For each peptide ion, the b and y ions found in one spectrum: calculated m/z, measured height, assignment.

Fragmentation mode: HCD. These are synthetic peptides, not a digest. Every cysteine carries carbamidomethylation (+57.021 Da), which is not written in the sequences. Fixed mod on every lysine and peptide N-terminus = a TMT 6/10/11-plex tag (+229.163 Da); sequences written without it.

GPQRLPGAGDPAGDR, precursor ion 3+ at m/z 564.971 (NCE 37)
175.119,0.22 [y1]
287.192,0.05 [b1]
334.706,0.14 [b4^2]
347.167,0.01 [y3]
391.248,0.03 [b5^2]
456.712,0.03 [y10^2]
468.285,0.02 [b7^2]
503.803,0.02 [b8^2]
512.303,0.03 [b3]
515.257,0.81 [y5]
532.314,0.03 [b9^2]
589.828,1.00 [b10^2]
638.354,0.03 [b11^2]
673.873,0.03 [b12^2]
687.306,0.02 [y7]
702.383,0.02 [b13^2]
703.860,0.01 [y14^2]
758.343,0.01 [y8]
759.897,0.11 [b14^2]
815.364,0.04 [y9]
912.417,0.11 [y10]
1025.501,0.04 [y11]
1178.648,0.01 [b10]

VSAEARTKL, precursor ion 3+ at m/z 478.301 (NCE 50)
132.102,0.07 [y1]
329.239,0.64 [b1]
409.276,0.12 [y5^2]
416.271,1.00 [b2]
422.248,0.07 [b6^2]
487.308,0.74 [b3]
489.360,0.31 [y2]
552.832,0.04 [y8^2]
590.407,0.31 [y3]
616.350,0.53 [b4]
687.387,0.14 [b5]
944.536,0.03 [b7]
1104.657,0.05 [y8]

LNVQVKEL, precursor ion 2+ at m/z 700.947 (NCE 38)
343.254,1.00 [b1]
457.297,0.85 [b2]
556.366,0.58 [b3]
570.879,0.50 [b6^2]
618.402,0.62 [y3]
635.400,0.70 [b7^2]
684.424,0.92 [b4]
717.471,0.50 [y4]
783.493,0.49 [b5]
845.529,0.42 [y5]
944.598,0.24 [y6]
1058.641,0.59 [y7]